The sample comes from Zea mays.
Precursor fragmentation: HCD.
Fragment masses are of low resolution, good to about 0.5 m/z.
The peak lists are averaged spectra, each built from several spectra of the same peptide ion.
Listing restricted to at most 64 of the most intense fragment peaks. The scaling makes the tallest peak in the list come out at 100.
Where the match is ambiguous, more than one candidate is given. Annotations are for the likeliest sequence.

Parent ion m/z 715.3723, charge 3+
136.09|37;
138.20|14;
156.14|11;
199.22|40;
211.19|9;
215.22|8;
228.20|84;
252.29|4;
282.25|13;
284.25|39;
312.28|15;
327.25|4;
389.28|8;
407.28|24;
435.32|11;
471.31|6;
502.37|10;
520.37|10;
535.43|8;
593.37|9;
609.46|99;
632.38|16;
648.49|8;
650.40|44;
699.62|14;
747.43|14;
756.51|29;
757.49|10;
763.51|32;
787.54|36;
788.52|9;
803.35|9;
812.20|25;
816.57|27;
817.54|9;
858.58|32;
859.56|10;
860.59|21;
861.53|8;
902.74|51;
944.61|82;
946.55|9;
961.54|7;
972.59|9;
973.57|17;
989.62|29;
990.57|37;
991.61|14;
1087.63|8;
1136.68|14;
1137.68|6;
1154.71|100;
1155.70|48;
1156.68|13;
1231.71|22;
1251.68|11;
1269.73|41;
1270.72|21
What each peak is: y2 (284.25) | y3 2+ (199.22) | y5 (609.46) | y6 (756.51) | y8 (944.61) | y10 (1154.71) | y11 (1269.73) | y12 2+ (699.62) | y14 2+ (816.57) | y16 2+ (902.74) | b2 (228.20) | b7 (747.43) | b9 (990.57) | b10 (1087.63) | y9-H2O 2+ (520.37) | y10-H2O (1136.68) | y11-H2O (1251.68) | b2-NH3 (211.19) | b9-H2O (972.59) | b9-NH3 (973.57) | b10-H2O 2+ (535.43) | imm Y (136.09) | y6 isotope (757.49) | b9 isotope (991.61) | y10 isotope (1155.70) | y11 isotope (1270.72)
Assignment: NLIGDAYKDPITSFPDLHK
How sure: firm, 99%
Close rivals: nothing close
Modified residues: none; Molecular formula: C98H150N24O30; Calculated mass: 2143.0950 Da; Matched intensity: 65%